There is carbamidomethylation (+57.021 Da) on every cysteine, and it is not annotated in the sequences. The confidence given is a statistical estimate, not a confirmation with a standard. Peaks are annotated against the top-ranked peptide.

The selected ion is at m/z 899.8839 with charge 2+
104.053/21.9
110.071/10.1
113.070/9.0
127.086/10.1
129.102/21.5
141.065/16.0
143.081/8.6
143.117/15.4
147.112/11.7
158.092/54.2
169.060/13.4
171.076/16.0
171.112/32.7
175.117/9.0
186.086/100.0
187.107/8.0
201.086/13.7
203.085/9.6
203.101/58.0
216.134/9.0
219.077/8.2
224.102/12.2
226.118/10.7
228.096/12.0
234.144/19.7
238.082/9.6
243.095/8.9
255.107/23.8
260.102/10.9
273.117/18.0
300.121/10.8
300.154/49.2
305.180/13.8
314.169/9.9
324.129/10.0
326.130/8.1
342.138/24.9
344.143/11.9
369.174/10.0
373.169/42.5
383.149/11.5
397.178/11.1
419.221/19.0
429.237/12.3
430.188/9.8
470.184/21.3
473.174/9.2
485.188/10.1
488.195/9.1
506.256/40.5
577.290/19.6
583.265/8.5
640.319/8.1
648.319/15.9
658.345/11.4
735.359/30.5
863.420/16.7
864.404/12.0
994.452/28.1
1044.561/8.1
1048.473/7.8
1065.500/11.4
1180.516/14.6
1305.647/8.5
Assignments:
104.05 → M immonium
129.10 → y1-H2O
143.08 → internal AA
147.11 → y1
158.09 → a2
169.06 → b2-NH3
186.09 → b2
203.09 → internal AM
216.13 → y2-H2O
219.08 → internal SM
234.14 → y2
255.11 → b3-H2O
273.12 → b3
305.18 → y3
342.14 → b4-H2O
419.22 → y4
473.17 → b5-H2O
506.26 → y5
577.29 → y6
648.32 → y7
735.36 → y8
863.42 → y9
994.45 → y10
1048.47 → y11-NH3
1065.50 → y11
1180.52 → y12
First choice: NASSMQDAMQSAASNASK
Confidence: 0.99
Modifications: none; Precursor mass error: -5.0 ppm; Intensity explained: 51%; Observed mass: 1797.753 Da; Cleavage: one end was not made by the enzyme; Stretches of unproven order: N1-A2, S4-Q6

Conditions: enzyme=trypsin. Acquired on Q Exactive with HCD.